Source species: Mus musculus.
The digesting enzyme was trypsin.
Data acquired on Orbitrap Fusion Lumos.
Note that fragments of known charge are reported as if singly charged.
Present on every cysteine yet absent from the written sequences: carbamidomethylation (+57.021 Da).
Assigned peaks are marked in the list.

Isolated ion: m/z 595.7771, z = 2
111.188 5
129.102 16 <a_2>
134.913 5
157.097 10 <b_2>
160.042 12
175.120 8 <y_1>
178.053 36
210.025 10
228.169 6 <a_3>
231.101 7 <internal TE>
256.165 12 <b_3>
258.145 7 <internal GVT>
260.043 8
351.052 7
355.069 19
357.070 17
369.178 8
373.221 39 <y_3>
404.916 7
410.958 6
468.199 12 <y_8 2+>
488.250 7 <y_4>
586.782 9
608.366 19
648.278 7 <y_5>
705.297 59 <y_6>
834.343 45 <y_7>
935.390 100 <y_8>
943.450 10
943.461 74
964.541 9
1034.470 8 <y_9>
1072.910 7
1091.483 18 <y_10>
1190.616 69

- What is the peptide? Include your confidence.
  VGVTEGCDPTR
Chance of being right: 99%

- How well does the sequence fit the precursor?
  Computed m/z 595.7771, giving -0.1 ppm error.